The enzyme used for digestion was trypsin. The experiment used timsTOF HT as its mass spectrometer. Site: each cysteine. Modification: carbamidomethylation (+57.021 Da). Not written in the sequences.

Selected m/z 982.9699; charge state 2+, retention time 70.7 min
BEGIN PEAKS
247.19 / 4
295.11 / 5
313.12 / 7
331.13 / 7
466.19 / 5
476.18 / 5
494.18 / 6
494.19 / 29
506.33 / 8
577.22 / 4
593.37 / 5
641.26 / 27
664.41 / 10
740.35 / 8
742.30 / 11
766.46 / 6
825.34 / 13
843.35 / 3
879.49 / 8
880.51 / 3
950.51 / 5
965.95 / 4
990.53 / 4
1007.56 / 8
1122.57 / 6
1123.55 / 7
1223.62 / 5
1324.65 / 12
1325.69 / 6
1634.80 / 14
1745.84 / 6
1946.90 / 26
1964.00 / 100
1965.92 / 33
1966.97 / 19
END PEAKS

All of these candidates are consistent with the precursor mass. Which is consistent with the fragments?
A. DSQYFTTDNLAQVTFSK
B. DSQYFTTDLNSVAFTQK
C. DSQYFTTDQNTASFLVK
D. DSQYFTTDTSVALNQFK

Which one? C, DSQYFTTDQNTASFLVK.

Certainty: 0.99
Ion assignments: 506.33 = y4 | 593.37 = y5 | 664.41 = y6 | 879.49 = y8 | 1007.56 = y9 | 1122.57 = y10 | 1223.62 = y11 | 1324.65 = y12 | 1634.80 = y14 | 331.13 = b3 | 494.19 = b4 | 641.26 = b5 | 742.30 = b6 | 843.35 = b7 | 990.53 = y9-NH3 | 1745.84 = y15-NH3 | 313.12 = b3-H2O | 476.18 = b4-H2O | 825.34 = b7-H2O | 466.19 = a4